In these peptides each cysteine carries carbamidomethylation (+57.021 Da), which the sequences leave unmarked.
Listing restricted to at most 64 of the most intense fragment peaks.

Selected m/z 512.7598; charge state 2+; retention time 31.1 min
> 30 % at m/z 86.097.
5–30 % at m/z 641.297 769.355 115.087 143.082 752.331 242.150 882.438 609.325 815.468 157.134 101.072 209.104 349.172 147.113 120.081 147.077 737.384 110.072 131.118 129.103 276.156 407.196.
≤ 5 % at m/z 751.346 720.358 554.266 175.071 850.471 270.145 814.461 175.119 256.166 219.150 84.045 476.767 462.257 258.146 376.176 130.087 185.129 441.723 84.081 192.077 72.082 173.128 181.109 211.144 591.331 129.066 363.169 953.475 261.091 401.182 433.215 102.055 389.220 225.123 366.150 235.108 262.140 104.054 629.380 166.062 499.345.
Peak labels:
- 147.113: y1 +K
- 276.156: y2 +E
- 407.196: y3 +M
- 554.266: y4 +F
- 641.297: y5 +S
- 769.355: y6 +Q
- 882.438: y7 +I
- 441.723: y7++
- 953.475: y8 +A
- 143.082: b2 +AA
- 256.166: b3 +I
- 129.103: y1-H2O
- 130.087: y1-NH3
- 258.146: y2-H2O
- 751.346: y6-H2O
- 752.331: y6-NH3
- 376.176: y6-H2O++
- 433.215: y7-NH3++
- 115.087: a2
- 157.134: int. AI-CO
- 185.129: int. AI
- 235.108: int. SF
- 242.150: int. IQ
- 261.091: int. ME
- 363.169: int. QSF
- 366.150: int. SFM
- 84.045: immonium E-H2O
- 84.081: immonium K-NH3
- 86.097: immonium L/I
- 101.072: immonium Q
- 102.055: immonium E
- 104.054: immonium M
- 120.081: immonium F
Proposed peptide: AAIQSFMEK (0.99)
Monoisotopic mass: 1023.5059 Da; Precursor error: -0.8 ppm; Cleavages seen: 8 of 8; From protein: Uncharacterized protein (GPY51_06400, A0A6L9JP38); Taxon: Photorhabdus laumondii; Precursor neutral mass: 1023.505 Da; Order taken from the database: none
Probably mixed in: SSLQFISDK [z=2] - b2 175.071, y2 262.140, y3 349.172, y4 462.257, y5 609.325, y6 737.384, y7 850.471

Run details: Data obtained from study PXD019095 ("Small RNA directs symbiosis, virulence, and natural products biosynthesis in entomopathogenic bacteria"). The sample material stems from Photorhabdus laumondii. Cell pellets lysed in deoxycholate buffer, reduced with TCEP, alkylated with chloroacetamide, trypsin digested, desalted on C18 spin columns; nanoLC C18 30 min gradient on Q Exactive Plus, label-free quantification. For digestion, trypsin was used.